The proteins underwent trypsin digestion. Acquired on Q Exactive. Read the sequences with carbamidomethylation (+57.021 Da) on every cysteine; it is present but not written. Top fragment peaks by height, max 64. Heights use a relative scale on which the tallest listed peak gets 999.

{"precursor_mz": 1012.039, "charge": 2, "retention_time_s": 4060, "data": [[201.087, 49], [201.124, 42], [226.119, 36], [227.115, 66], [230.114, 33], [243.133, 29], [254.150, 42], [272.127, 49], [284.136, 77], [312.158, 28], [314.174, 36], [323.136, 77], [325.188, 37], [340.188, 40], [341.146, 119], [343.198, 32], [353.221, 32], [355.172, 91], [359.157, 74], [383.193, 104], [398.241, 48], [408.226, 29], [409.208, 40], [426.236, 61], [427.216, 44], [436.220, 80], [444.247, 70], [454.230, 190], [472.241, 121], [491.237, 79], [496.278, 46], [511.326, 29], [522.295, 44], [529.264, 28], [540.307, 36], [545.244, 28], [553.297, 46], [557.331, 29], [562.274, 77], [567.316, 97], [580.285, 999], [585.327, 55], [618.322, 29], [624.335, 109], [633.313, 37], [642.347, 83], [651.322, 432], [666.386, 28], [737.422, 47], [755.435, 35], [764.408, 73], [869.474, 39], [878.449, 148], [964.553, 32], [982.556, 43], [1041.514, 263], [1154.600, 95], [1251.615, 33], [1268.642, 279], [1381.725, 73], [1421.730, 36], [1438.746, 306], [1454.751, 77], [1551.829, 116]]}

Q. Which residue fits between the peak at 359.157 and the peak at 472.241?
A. The step is 113.084; leucine or isoleucine (L/I) has residue mass 113.084 and matches it.

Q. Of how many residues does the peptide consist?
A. Peptide length = 20 residues.

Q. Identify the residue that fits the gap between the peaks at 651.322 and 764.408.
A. A difference of 113.086 is observed; it matches leucine or isoleucine (L/I), residue mass 113.084.

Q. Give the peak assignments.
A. 227.12 = y2, 284.14 = y3, 355.17 = y4, 580.29 = y6, 651.32 = y7, 764.41 = y8, 878.45 = y9, 1041.51 = y10, 1154.60 = y11, 1268.64 = y12, 1381.73 = y13, 1438.75 = y14, 1551.83 = y15, 201.09 = b2, 272.13 = b3, 359.16 = b4, 472.24 = b5, 585.33 = b6, 642.35 = b7, 755.44 = b8, 869.47 = b9, 982.56 = b10, 1251.62 = y12-NH3, 1421.73 = y14-NH3, 341.15 = b4-H2O, 454.23 = b5-H2O, 567.32 = b6-H2O, 624.34 = b7-H2O, 737.42 = b8-H2O, 964.55 = b10-H2O, 444.25 = a5, 557.33 = a6, 201.12 = internal SL, 226.12 = internal PQ, 230.11 = internal AAS, 343.20 = internal AASL, 398.24 = internal LGIN, 491.24 = internal PQAGH

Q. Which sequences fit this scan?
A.
1) EAASLLGINIYNIAPQAGHA [confident]

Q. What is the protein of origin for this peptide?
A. UPF0301 protein plu1183 (plu1183, Q7N7G6), residues 168 to 187.